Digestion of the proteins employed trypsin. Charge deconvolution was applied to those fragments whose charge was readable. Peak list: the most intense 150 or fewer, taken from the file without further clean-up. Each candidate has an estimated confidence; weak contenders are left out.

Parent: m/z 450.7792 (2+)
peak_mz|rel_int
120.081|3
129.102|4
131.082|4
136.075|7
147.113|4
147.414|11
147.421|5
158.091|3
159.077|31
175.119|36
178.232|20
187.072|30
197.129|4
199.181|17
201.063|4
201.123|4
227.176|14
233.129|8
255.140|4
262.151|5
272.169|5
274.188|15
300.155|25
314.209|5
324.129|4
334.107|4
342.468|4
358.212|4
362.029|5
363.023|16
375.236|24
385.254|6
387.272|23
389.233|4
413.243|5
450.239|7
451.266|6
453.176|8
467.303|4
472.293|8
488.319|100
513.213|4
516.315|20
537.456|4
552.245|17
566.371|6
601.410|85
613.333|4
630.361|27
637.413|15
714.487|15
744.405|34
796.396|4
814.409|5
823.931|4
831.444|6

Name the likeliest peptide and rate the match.
#1 DALILLSR (confidence 0.99)

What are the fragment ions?
* 488.319 = y4
* 601.410 = y5
* 175.119 = y1
* 159.077 = a2
* 187.072 = b2
* 300.155 = b3
* 375.236 = y3
* 199.181 = internal-LI-CO
* 714.487 = y6
* 227.176 = internal-LI
* 314.209 = internal-LLS
* 413.243 = b4
* 262.151 = y2
* 358.212 = y3-NH3
* 201.123 = internal-LS
* 158.091 = y1-NH3

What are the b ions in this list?
b2, b3 and b4.

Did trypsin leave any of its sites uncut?
No.

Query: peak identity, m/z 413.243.
That peak, m/z 413.243, is b4: the first 4 residues (DALI), charge 1+.